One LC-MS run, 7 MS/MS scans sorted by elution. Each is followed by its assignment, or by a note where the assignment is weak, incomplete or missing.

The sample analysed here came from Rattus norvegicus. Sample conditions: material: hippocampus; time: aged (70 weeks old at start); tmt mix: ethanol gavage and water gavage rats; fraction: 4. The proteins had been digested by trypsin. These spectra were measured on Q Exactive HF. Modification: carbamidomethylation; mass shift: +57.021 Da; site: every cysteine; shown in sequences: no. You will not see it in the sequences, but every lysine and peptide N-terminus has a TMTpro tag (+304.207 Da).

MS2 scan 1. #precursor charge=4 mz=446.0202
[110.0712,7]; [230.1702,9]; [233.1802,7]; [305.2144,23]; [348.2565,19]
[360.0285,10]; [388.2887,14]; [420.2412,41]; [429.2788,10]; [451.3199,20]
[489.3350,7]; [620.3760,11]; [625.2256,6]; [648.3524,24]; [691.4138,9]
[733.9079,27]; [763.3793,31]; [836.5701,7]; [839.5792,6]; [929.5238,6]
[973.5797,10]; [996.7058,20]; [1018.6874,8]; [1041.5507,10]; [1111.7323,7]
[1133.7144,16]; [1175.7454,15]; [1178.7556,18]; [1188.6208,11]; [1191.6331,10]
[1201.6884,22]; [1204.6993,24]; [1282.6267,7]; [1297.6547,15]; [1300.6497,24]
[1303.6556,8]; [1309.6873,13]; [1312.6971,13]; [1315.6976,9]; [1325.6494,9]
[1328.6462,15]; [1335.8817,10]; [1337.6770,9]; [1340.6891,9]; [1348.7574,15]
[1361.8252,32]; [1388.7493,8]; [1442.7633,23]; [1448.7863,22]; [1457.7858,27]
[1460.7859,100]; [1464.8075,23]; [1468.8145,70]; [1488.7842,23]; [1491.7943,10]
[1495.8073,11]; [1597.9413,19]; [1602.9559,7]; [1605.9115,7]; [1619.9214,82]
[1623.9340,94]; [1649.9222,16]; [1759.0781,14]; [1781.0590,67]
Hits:
* DLDDLKK with a sodium ion in place of a proton (+21.982 Da) (unlocalised) (tentative, 40%)
Annotation:
* 305.2144 = intact tag
* 420.2412 = b1
* 451.3199 = y1
* 648.3524 = b3
* 996.7058 = y3
* 1133.7144 = y4
* 1361.8252 = y6
* 1781.0590 = p

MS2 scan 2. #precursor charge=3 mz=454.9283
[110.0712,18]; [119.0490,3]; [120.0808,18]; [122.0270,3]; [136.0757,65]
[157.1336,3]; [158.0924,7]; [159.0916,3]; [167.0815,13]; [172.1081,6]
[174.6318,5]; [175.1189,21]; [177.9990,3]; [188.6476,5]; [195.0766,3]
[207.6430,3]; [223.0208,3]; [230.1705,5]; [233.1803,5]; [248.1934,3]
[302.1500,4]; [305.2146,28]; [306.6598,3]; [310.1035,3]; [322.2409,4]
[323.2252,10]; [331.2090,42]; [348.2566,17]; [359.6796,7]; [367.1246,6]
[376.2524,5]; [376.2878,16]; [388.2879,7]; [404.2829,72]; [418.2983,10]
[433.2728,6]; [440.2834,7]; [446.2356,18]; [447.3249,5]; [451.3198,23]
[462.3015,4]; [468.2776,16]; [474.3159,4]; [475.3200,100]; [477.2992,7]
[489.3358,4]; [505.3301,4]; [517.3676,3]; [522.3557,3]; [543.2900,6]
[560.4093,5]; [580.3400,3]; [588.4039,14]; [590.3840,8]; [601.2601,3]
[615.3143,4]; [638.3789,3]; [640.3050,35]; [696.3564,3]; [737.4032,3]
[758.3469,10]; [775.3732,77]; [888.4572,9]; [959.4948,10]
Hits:
* VAIYS[Dehydrated]PDGVR (fairly confident, 90%)
Monoisotopic mass: 1361.7628 Da; Organism: Rattus norvegicus
Annotation:
* 136.0757 = immonium Y
* 158.0924 = y1-NH3
* 167.0815 = int(S[Dehydrated]P)
* 175.1189 = y1
* 305.2146 = intact tag
* 306.6598 = y6^2
* 331.2090 = y3
* 376.2878 = a1
* 404.2829 = b1
* 446.2356 = y4
* 447.3249 = a2
* 475.3200 = b2
* 543.2900 = y5
* 560.4093 = a3
* 588.4039 = b3
* 758.3469 = y7-NH3
* 775.3732 = y7
* 888.4572 = y8
* 959.4948 = y9

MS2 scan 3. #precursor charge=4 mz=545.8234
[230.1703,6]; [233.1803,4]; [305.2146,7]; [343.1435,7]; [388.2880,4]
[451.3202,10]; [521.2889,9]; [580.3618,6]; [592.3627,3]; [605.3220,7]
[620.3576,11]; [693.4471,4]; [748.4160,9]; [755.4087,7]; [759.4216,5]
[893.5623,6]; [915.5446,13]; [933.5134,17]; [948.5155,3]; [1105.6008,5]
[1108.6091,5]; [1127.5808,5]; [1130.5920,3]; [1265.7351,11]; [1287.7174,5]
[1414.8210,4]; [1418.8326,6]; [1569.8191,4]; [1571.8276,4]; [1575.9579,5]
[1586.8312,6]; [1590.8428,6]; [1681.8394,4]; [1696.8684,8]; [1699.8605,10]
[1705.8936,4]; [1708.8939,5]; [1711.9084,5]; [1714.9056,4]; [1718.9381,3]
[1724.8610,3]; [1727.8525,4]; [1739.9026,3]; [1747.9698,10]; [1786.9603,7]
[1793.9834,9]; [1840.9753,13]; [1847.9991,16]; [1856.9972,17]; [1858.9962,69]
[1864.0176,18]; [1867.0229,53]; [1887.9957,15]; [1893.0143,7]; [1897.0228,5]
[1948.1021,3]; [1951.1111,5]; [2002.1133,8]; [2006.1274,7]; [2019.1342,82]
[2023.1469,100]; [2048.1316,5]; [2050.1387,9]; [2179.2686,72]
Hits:
* ANDKLDTVLEK plus a sodium ion in place of a proton (+21.982 Da), site not determined (tentative, 40%)
Annotation:
* 305.2146 = intact tag
* 451.3202 = y1
* 580.3618 = y2
* 605.3220 = b3
* 693.4471 = y3
* 893.5623 = y5
* 1287.7174 = b6
* 1575.9579 = y8

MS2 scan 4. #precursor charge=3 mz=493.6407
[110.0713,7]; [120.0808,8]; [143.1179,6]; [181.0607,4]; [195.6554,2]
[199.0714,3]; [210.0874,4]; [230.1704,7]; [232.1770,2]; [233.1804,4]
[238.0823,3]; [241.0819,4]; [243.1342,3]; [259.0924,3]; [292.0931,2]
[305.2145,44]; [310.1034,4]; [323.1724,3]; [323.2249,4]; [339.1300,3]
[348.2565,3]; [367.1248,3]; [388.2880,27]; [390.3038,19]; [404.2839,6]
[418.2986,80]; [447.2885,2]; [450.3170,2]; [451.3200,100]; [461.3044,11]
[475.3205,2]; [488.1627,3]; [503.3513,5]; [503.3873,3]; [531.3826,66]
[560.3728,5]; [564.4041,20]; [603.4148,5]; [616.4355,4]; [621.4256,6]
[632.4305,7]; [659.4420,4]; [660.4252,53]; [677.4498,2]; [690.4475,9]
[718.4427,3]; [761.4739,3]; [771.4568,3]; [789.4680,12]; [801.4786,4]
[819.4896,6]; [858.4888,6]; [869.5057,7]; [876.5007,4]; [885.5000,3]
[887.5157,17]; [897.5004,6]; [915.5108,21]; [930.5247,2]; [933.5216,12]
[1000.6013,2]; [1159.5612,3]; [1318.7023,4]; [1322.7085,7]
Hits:
* ILEES[Dehydrated]GLK (fairly confident, 85%)
Monoisotopic mass: 1477.9001 Da
Annotation:
* 181.0607 = int(ES[Dehydrated]-H2O)
* 199.0714 = int(ES[Dehydrated])
* 241.0819 = int(EE-H2O)
* 243.1342 = int(LE)
* 259.0924 = int(EE)
* 305.2145 = intact tag
* 390.3038 = a1
* 418.2986 = b1
* 451.3200 = y1
* 503.3873 = a2
* 531.3826 = b2
* 564.4041 = y2
* 603.4148 = y3-H2O
* 621.4256 = y3
* 632.4305 = a3
* 660.4252 = b3
* 690.4475 = y4
* 761.4739 = a4
* 771.4568 = b4-H2O
* 789.4680 = b4
* 801.4786 = y5-H2O
* 819.4896 = y5
* 858.4888 = b5
* 887.5157 = a6
* 897.5004 = b6-H2O
* 915.5108 = b6
* 930.5247 = y6-H2O

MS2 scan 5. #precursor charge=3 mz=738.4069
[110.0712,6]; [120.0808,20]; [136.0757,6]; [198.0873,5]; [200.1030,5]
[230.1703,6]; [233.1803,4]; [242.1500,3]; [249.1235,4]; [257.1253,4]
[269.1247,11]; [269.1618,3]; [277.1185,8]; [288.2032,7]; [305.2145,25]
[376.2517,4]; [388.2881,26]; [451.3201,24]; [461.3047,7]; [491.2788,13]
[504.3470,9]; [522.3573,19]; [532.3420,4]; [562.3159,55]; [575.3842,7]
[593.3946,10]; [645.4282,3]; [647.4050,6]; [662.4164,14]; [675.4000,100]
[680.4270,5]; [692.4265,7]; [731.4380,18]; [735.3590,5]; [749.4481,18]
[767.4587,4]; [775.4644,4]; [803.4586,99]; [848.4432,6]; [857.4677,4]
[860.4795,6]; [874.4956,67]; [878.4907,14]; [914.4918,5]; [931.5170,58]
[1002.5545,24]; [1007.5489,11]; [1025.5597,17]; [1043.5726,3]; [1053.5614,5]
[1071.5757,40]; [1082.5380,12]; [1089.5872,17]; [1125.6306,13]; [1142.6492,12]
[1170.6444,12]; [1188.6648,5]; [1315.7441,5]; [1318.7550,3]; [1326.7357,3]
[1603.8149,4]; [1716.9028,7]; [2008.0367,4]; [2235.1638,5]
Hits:
* ADALQAGASVFES[Dehydrated]SAAK (tentative, 50%)
* ADALQAGASVFESS[Dehydrated]AAK (doubtful, 35%)
Same sequence; the site is what is uncertain.
Organism: Rattus norvegicus
Annotation (first sequence):
* 120.0808 = immonium F
* 200.1030 = int(QA)
* 242.1500 = int(LQ)
* 249.1235 = int(FE-CO)
* 257.1253 = int(QAG)
* 277.1185 = int(FE)
* 305.2145 = intact tag
* 376.2517 = b1
* 451.3201 = y1
* 491.2788 = b2
* 504.3470 = y2-H2O
* 522.3573 = y2
* 562.3159 = b3
* 575.3842 = y3-H2O
* 593.3946 = y3
* 647.4050 = a4
* 662.4164 = y4-H2O
* 675.4000 = b4
* 680.4270 = y4
* 731.4380 = y5-H2O
* 749.4481 = y5
* 775.4644 = a5
* 803.4586 = b5
* 857.4677 = b6-NH3
* 860.4795 = y6-H2O
* 874.4956 = b6
* 878.4907 = y6
* 914.4918 = b7-NH3
* 931.5170 = b7
* 1002.5545 = b8
* 1007.5489 = y7-H2O
* 1025.5597 = y7
* 1071.5757 = b9-H2O
* 1089.5872 = b9
* 1170.6444 = b10-H2O
* 1188.6648 = b10

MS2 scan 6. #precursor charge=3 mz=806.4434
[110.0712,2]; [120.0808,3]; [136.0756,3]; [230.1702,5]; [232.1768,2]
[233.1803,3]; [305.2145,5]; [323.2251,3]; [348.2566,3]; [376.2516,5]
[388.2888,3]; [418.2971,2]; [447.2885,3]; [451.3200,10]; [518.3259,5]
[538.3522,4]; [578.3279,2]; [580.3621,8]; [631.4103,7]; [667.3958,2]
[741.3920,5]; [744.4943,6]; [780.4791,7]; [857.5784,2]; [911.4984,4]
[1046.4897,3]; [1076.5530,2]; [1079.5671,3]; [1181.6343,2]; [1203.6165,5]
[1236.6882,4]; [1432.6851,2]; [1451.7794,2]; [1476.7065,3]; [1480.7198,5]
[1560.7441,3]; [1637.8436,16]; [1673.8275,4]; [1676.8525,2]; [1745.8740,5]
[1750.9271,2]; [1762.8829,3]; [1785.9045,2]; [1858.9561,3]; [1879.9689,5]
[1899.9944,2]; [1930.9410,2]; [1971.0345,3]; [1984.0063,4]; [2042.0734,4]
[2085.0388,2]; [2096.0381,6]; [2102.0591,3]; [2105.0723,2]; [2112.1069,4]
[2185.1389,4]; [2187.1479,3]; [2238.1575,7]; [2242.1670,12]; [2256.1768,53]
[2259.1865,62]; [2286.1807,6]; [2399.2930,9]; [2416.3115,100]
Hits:
* AAALLLQNDTNADIESK, carrying a sodium ion in place of a proton (+21.982 Da) at an undetermined site (fairly confident, 90%)
Annotation:
* 305.2145 = intact tag
* 348.2566 = a1
* 376.2516 = b1
* 447.2885 = b2
* 451.3200 = y1
* 518.3259 = b3
* 538.3522 = y2
* 631.4103 = b4
* 667.3958 = y3
* 744.4943 = b5
* 780.4791 = y4
* 857.5784 = b6
* 1181.6343 = y8
* 1236.6882 = b9
* 1432.6851 = y10
* 1451.7794 = b11
* 1560.7441 = y11
* 1637.8436 = b13
* 1673.8275 = y12
* 1750.9271 = b14
* 1879.9689 = b15
* 1899.9944 = y14
* 1971.0345 = y15
* 2042.0734 = y16

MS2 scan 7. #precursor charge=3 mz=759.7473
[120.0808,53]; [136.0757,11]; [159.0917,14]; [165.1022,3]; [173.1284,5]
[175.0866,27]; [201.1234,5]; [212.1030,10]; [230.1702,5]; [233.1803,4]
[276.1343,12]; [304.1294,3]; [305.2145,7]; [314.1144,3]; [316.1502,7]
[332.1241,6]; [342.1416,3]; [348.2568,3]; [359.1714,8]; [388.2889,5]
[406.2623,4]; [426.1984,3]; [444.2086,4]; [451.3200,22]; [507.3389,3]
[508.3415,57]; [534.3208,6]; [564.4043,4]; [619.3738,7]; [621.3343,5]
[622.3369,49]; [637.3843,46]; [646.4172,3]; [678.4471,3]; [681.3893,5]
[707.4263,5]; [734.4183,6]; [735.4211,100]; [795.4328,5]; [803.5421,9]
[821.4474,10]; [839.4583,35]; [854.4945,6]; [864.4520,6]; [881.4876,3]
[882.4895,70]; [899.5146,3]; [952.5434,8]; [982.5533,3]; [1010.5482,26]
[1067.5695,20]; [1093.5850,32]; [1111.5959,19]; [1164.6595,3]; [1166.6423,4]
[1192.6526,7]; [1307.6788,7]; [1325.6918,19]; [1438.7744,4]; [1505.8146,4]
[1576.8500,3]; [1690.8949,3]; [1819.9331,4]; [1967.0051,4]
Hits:
* TTDIFQTVDLW[Oxidation]EGK (fairly confident, 90%)
Monoisotopic mass: 2276.2186 Da
Annotation:
* 120.0808 = immonium F
* 159.0917 = immonium W
* 173.1284 = int(TV-CO)
* 201.1234 = int(TV)
* 276.1343 = int(FQ)
* 304.1294 = int(W[Oxidation]E-CO)
* 305.2145 = intact tag
* 314.1144 = int(W[Oxidation]E-H2O)
* 316.1502 = int(TVD)
* 332.1241 = int(W[Oxidation]E)
* 406.2623 = b1
* 444.2086 = int(QTVD)
* 451.3200 = y1
* 508.3415 = y2
* 619.3738 = y3-H2O
* 622.3369 = b3
* 637.3843 = y3
* 707.4263 = a4
* 735.4211 = b4
* 821.4474 = y4-H2O
* 839.4583 = y4
* 854.4945 = a5
* 882.4895 = b5
* 952.5434 = y5
* 982.5533 = a6
* 1010.5482 = b6
* 1067.5695 = y6
* 1093.5850 = b7-H2O
* 1111.5959 = b7
* 1166.6423 = y7
* 1192.6526 = b8-H2O
* 1307.6788 = b9-H2O
* 1325.6918 = b9
* 1438.7744 = b10